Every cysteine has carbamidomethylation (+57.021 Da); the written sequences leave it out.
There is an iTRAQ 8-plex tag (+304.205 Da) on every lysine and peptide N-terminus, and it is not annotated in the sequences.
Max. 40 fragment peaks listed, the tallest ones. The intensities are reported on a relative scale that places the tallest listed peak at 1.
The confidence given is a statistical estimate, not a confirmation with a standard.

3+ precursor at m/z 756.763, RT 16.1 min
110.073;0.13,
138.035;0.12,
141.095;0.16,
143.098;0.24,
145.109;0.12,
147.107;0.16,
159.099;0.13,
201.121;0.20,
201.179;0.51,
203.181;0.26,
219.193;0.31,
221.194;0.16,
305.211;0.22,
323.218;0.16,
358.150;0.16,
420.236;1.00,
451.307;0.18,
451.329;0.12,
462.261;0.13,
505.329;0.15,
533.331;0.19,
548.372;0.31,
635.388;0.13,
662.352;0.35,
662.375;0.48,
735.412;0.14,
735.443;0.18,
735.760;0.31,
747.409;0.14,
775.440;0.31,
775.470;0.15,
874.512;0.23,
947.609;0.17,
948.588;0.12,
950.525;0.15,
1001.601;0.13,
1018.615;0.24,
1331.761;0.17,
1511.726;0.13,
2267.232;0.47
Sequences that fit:
#1 DIELVM[+15.9949]TQAGVSRPK - 99%
Modified residues: oxidation on M6
Backbone bonds with an ion: 8 of 14
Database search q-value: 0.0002
Peaks accounted for: whole tag (305.211) | b1 (420.236) | a2 (505.329) | b2 (533.331) | y2 (548.372) | b3 (662.375) | b4 (775.440) | b5 (874.512) | y6 (947.609) | y7-NH3 (1001.601) | y7 (1018.615)

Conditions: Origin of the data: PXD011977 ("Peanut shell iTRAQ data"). Derived from Arachis hypogaea. Sample details: run type: fraction series; material: shell; extract: high-pH reversed-phase peptide fraction; itraq channels: mixed treatment conditions. Digestion: trypsin. Tandem mass spectra were obtained on TripleTOF 5600.